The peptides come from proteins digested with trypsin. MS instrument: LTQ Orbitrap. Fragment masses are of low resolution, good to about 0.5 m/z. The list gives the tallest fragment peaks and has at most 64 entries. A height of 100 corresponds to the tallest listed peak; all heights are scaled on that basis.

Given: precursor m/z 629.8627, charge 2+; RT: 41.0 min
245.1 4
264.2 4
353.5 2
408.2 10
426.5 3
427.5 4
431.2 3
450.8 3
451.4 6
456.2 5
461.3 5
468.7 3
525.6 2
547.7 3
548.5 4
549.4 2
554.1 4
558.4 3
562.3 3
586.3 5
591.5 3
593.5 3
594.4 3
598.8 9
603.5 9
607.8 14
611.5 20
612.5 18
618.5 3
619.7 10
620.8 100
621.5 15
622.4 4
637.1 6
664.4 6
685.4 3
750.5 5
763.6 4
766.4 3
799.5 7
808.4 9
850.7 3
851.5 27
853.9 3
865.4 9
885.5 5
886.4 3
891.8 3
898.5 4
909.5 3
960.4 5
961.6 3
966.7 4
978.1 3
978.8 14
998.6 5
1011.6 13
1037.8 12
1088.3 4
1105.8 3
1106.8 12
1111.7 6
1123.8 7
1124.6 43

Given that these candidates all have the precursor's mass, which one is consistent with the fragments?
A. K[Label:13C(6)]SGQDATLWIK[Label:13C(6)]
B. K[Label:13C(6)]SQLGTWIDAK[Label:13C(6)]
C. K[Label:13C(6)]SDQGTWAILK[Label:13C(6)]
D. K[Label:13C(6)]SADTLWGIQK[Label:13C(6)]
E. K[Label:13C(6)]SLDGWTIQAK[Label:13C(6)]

D.

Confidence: 0.99
Fragment ions: {"264.2": "y2-NH3", "408.2": "b4", "451.4": "y4", "620.8": "prec-H2O(2+)", "750.5": "y6", "808.4": "b7", "851.5": "y7", "865.4": "b8", "966.7": "y8", "978.8": "b9", "1037.8": "y9", "1106.8": "b10", "1124.6": "y10"}